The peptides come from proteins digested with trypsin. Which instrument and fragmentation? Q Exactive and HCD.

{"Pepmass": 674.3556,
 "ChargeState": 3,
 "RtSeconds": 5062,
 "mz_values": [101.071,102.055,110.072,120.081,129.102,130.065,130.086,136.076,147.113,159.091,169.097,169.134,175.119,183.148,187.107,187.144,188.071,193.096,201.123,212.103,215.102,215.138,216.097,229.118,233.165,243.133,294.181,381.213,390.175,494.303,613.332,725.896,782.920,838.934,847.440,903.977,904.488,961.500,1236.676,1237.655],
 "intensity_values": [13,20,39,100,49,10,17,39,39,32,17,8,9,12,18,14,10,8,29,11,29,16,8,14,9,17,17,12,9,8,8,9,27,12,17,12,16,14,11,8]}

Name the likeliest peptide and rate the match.
#1 VDLENTIQSLREELSFK (99%)

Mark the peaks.
101.071 Q immonium, 102.055 E immonium, 120.081 F immonium, 129.102 y1-H2O, 130.086 y1-NH3, 147.113 y1, 187.107 a2, 187.144 internal-TI-CO, 201.123 internal-SL, 215.102 b2, 215.138 internal-TI, 216.097 internal-NT, 229.118 internal-DL, 243.133 internal-LE, 294.181 y2, 381.213 y3, 725.896 y12^2, 782.920 y13^2, 838.934 y14-NH3^2, 847.440 y14^2, 903.977 y15^2, 961.500 y16^2